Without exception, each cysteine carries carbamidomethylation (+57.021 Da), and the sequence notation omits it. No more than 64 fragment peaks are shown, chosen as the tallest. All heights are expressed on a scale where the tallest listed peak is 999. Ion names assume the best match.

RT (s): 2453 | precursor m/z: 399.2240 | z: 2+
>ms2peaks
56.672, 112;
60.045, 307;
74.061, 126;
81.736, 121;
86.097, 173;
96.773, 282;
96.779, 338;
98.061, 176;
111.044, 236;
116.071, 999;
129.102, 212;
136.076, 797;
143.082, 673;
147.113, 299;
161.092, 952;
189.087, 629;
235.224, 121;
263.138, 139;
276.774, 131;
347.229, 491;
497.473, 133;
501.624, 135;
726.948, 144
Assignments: 147.113 y1 +K; 347.229 y3 +TV; 189.087 b2 +ST; 129.102 y1-18; 60.045 a1; 161.092 a2; 263.138 int. YV; 74.061 imm T; 136.076 imm Y
Possible peptides:
1) STYVTVK [more likely than not]
Measured neutral mass: 796.433 Da

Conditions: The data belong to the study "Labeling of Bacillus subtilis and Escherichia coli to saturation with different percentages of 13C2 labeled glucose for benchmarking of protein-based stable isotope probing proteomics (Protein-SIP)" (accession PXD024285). Species in the dataset: Escherichia coli and Bacillus subtilis subsp. subtilis 6051-HGW. Sample details: strain: ATCC 6051; material: cells; medium: Bacillus minimal medium with glucose; treatment: glucose-2-13C labeling; dose: 0% 13C2 glucose (natural abundance). For digestion, trypsin was used. Data were collected with HCD fragmentation on Q Exactive Plus.